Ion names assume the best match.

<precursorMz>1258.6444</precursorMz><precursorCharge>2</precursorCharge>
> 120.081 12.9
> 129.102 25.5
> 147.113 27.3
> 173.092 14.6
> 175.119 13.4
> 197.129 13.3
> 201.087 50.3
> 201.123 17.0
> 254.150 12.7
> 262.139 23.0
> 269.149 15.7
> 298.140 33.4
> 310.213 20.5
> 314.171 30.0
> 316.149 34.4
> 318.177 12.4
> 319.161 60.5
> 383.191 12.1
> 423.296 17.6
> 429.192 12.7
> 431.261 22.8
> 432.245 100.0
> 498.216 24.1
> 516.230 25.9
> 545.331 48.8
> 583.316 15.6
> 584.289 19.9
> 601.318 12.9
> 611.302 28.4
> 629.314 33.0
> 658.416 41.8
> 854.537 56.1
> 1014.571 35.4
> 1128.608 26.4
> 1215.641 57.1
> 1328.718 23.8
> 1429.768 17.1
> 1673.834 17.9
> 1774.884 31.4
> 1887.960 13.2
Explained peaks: 147.113: y1 | 262.139: y2 | 319.161: y3 | 432.245: y4 | 545.331: y5 | 658.416: y6 | 854.537: y8 | 1014.571: y9 | 1128.608: y10 | 1215.641: y11 | 1328.718: y12 | 1429.768: y13 | 1673.834: y15 | 1774.884: y16 | 1887.960: y17 | 201.087: b2 | 314.171: b3 | 429.192: b4 | 516.230: b5 | 629.314: b6 | 129.102: y1-H2O | 498.216: b5-H2O | 611.302: b6-H2O | 173.092: a2 | 601.318: a6 | 197.129: PV internal | 201.123: SL internal | 298.140: LDS-H2O internal | 310.213: PVL internal | 316.149: LDS internal | 423.296: PVLI internal
Putative peptide: AELDSLLTDETLSNC(cam)PVLILGN(deam)K
Estimated confidence: 0.99
Theoretical neutral mass: 2515.2727 Da; Intensity explained: 88%; Cleavages seen: 19 of 22; Protein: small monomeric GTPase (LOC118268202, A0A2H1WAN2); Organism: Spodoptera frugiperda

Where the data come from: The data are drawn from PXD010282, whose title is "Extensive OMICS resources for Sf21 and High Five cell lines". Organisms in this study: Spodoptera frugiperda and Trichoplusia ni. Recorded for this sample: strain: Sf21; material: cells; extract: tryptic peptides, high pH reversed-phase prefractionated; method: MaxQuant Andromeda peak list, HCD FTMS. The protease used was trypsin. The peak lists were processed by MaxQuant, which moves fragments of known charge to their 1+ m/z.